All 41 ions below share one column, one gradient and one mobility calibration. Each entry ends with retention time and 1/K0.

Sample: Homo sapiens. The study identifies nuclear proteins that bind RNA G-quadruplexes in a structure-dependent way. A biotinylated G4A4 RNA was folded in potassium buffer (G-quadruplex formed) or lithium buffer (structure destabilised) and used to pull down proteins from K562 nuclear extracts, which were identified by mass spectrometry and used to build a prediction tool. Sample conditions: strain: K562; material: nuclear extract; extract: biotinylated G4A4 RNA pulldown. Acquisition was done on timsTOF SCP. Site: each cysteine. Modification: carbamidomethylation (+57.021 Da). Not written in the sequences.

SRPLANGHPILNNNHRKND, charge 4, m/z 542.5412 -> 1/K0 0.842, RT 7.9 min
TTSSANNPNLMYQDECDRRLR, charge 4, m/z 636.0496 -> 1/K0 0.863, RT 17.0 min
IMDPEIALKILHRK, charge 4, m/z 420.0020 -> 1/K0 0.756, RT 27.8 min
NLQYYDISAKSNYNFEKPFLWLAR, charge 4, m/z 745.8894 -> 1/K0 0.982, RT 38.9 min
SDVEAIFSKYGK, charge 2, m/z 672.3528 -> 1/K0 0.985, RT 26.4 min
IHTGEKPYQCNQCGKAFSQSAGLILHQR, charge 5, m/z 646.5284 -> 1/K0 0.935, RT 20.4 min
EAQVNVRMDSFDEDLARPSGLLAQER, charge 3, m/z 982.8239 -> 1/K0 1.054, RT 30.6 min
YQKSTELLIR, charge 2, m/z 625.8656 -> 1/K0 0.946, RT 17.5 min
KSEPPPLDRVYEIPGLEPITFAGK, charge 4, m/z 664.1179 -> 1/K0 0.920, RT 35.0 min
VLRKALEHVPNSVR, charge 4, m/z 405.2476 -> 1/K0 0.754, RT 13.2 min
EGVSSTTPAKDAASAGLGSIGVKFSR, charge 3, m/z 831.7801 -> 1/K0 1.071, RT 26.1 min
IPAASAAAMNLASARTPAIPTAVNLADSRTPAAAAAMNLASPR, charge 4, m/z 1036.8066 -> 1/K0 1.266, RT 35.0 min
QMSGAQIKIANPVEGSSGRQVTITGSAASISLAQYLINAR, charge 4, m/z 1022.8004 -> 1/K0 1.225, RT 38.0 min
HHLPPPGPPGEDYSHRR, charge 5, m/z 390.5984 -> 1/K0 0.698, RT 10.0 min
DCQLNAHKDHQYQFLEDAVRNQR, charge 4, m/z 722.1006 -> 1/K0 0.944, RT 21.8 min
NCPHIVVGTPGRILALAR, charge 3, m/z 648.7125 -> 1/K0 0.957, RT 26.8 min
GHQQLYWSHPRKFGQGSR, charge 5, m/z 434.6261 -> 1/K0 0.735, RT 13.7 min
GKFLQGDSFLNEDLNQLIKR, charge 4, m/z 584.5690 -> 1/K0 0.830, RT 34.9 min
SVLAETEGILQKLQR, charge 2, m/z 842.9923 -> 1/K0 1.129, RT 38.2 min
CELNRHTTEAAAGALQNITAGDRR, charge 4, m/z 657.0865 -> 1/K0 0.945, RT 21.8 min
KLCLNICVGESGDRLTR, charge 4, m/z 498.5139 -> 1/K0 0.814, RT 23.3 min
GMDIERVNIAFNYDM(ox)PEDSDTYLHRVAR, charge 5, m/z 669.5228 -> 1/K0 0.932, RT 29.7 min
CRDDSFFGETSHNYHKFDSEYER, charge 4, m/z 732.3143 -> 1/K0 0.960, RT 20.9 min
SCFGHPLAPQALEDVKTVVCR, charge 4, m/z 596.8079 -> 1/K0 0.897, RT 29.4 min
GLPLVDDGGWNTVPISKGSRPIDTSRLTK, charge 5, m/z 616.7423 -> 1/K0 0.882, RT 28.9 min
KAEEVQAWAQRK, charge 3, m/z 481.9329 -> 1/K0 0.775, RT 12.7 min
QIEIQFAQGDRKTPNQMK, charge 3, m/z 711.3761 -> 1/K0 0.922, RT 18.7 min
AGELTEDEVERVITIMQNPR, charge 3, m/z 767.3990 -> 1/K0 0.978, RT 40.9 min
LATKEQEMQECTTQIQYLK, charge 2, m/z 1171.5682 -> 1/K0 1.210, RT 22.3 min
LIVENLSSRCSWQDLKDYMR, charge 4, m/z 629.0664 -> 1/K0 0.866, RT 32.4 min
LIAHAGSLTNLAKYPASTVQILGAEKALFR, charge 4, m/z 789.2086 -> 1/K0 1.054, RT 35.8 min
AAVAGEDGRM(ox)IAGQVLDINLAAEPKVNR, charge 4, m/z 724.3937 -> 1/K0 0.994, RT 29.6 min
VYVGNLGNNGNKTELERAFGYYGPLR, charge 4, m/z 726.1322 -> 1/K0 0.963, RT 31.5 min
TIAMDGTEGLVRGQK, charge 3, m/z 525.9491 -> 1/K0 0.841, RT 19.2 min
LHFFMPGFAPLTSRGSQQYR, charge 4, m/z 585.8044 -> 1/K0 0.884, RT 32.7 min
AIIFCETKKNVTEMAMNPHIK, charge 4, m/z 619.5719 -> 1/K0 0.883, RT 23.7 min
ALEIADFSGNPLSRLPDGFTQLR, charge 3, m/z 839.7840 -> 1/K0 0.974, RT 41.7 min
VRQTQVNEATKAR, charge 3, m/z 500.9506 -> 1/K0 0.793, RT 6.7 min
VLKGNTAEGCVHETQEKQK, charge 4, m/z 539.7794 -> 1/K0 0.833, RT 8.0 min
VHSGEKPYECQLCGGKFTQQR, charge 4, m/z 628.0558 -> 1/K0 0.903, RT 15.2 min
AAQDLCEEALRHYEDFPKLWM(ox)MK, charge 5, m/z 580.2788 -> 1/K0 0.852, RT 35.9 min